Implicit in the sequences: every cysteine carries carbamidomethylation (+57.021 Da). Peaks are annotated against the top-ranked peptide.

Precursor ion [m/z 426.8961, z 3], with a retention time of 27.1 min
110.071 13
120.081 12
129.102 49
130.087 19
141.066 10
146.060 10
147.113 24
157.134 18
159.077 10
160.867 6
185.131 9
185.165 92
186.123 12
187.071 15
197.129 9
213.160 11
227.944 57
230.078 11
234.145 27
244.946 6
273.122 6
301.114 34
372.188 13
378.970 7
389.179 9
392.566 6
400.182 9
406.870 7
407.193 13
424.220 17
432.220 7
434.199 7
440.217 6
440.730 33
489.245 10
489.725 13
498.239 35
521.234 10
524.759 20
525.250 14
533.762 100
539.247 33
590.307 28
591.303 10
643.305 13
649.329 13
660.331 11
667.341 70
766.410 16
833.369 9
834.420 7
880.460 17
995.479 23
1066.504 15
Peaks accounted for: 147.113 y1, 234.145 y2, 424.220 y3, 539.247 y4, 667.341 y5, 766.410 y6, 880.460 y7, 440.730 y7 2+, 995.479 y8, 498.239 y8 2+, 533.762 y9 2+, 590.307 y10 2+, 213.160 b2, 129.102 y1-H2O, 130.087 y1-NH3, 407.193 y3-NH3, 521.234 y4-H2O, 649.329 y5-H2O, 432.220 y7-NH3 2+, 524.759 y9-H2O 2+, 525.250 y9-NH3 2+, 185.165 a2, 159.077 int AD-CO, 187.071 int AD, 230.078 int DN, 301.114 int ADN, 400.182 int ADNV
Candidates, best first:
#1 VIADNVKDW[+3.9949]SK (0.90)
Mods: oxidation to kynurenine on W9 | Molecular formula: C56H91N15O19 | Matched intensity: 71% | Cleavages seen: 10 of 10 | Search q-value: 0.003 | Stretches of unproven order: none

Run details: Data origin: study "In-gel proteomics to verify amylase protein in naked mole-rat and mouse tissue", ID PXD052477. Species in the dataset: Mus musculus and Heterocephalus glaber. Proteins were cut into peptides with trypsin. The mass spectrometer used was Orbitrap Exploris 480, with HCD as the fragmentation method.